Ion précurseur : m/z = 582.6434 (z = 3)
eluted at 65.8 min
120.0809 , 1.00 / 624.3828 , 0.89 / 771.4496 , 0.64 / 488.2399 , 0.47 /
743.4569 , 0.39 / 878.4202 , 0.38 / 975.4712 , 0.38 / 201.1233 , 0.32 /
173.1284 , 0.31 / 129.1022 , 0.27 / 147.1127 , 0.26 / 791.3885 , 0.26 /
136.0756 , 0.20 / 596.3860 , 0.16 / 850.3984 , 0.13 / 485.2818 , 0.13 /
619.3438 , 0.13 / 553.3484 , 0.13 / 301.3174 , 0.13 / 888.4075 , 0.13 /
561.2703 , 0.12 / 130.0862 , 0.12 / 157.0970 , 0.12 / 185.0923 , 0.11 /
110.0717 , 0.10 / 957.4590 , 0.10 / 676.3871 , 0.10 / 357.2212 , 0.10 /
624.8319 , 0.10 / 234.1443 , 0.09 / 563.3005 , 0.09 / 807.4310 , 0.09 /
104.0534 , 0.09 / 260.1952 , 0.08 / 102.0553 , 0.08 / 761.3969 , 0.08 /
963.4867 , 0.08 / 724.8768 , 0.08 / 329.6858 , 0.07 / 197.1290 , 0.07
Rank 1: IAELLCKNDVTDGRAK
Probability: 0.30
Other contenders: KKSSPQSPDTAMDLLK (0.25)
Ions assigned (top candidate):
| m/z | ion |
|---|---|
| 102.0553 | immonium E |
| 129.1022 | y1-H2O |
| 130.0862 | y1-NH3 |
| 147.1127 | y1 |
| 201.1233 | y2-NH3 |
| 357.2212 | y3-NH3 |
| 488.2399 | y9++ |
| 771.4496 | b7 |
| 957.4590 | y9-H2O |
| 975.4712 | y9 |

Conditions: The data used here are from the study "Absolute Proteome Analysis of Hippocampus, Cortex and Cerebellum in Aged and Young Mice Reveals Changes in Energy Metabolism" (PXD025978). Organism: Mus musculus. Label-free total protein approach proteomics comparing young (1 month) and aged (22 month) mouse brains. Hippocampus, frontal cortex and cerebellum from five animals per age group were analysed to assess age-related changes in energy metabolism and neurotransmission proteins. Experimental condition: strain: C57BL/10J; extract: SDS lysate, MED FASP LysC and trypsin digest. Digest: trypsin. How were the spectra acquired? On Q Exactive HF, using HCD.